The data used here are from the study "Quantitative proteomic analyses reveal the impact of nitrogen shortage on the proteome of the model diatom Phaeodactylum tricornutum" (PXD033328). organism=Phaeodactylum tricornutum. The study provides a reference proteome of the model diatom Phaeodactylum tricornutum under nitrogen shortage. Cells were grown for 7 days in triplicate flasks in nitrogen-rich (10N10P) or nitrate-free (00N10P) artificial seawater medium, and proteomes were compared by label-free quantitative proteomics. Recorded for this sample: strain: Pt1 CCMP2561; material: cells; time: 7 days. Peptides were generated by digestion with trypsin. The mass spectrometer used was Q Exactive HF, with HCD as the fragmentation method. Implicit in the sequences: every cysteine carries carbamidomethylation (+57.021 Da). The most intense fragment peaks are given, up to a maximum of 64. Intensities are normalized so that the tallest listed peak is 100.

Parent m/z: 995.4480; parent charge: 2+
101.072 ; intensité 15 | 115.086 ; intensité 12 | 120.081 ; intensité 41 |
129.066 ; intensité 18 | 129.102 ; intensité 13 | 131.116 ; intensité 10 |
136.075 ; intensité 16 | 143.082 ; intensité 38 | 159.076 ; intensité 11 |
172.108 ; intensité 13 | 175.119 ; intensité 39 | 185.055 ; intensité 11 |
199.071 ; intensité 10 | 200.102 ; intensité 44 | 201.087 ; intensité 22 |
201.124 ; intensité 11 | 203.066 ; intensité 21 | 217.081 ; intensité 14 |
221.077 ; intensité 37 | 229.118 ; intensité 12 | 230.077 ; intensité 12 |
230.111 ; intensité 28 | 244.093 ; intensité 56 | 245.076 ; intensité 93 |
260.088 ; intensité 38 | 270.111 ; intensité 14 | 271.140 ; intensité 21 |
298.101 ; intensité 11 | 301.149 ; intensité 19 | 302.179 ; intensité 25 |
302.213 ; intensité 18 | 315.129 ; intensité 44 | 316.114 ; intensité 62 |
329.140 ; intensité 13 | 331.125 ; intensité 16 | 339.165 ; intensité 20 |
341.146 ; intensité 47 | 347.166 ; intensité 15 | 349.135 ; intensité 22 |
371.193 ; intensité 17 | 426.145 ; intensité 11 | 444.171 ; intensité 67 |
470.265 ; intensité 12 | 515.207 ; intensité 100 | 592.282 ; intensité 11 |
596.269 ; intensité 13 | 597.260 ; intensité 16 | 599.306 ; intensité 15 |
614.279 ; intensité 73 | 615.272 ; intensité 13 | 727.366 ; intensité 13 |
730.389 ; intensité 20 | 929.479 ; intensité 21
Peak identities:
mz,ion
221.08,y2
349.14,y4
245.08,b2
316.11,b3
444.17,b4
515.21,b5
614.28,b6
727.37,b7
203.07,y2-H2O
260.09,y3-H2O
331.13,y4-H2O
298.10,b3-H2O
596.27,b6-H2O
597.26,b6-NH3
217.08,a2
115.09,AA-CO internal
129.07,AG internal
143.08,AA internal
159.08,SA internal
172.11,AQ-CO internal
200.10,AQ internal
201.09,EA internal
201.12,VE-CO internal
229.12,VE internal
230.11,SAA internal
244.09,AGD internal
271.14,AQA internal
301.15,SAAA internal
315.13,AAGD internal
371.19,LEQ internal
101.07,immonium Q
Peptide call: DEAQAVLEQVEAESAAAGDS [90%]
Modified residues: none
Chemical formula: C80H128N22O37
Calculated mass: 1988.8811 Da
Precursor mass error: +0.2 ppm
Share of listed intensity explained: 71%
Protein match: Proteasome subunit alpha type (PTTT1_LOCUS1431, A0A8J9X2E4)
Residues: 245-264
Precursor neutral mass: 1988.881 Da
Residues the ladder does not order: D1-E2, E8-A16, A17-G18, D19-S20